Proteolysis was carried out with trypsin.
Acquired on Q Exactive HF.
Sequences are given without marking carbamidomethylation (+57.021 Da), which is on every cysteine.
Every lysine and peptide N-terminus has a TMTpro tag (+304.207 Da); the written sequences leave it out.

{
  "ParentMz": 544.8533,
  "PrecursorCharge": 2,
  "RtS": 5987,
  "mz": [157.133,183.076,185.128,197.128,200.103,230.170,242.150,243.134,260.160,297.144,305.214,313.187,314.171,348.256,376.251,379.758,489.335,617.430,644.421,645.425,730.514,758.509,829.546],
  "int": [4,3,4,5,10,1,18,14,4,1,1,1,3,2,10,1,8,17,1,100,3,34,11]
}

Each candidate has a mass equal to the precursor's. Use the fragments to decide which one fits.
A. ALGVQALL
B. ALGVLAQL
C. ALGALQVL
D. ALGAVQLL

The answer is ALGVLAQL, option B. A count of matched b and y ions gives 3 for A, 6 for B, 2 for C and 2 for D.

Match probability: 99%
Ions assigned:
mz,ion
645.43,b4
758.51,b5
242.15,y2-18
617.43,a4
243.13,y2-17
829.55,b6
376.25,b1
200.10,internal AQ
489.34,b2
260.16,y2
185.13,internal LA
157.13,internal LA-28
730.51,a5
314.17,y3-17
348.26,a1
313.19,y3-18
305.21,tag ion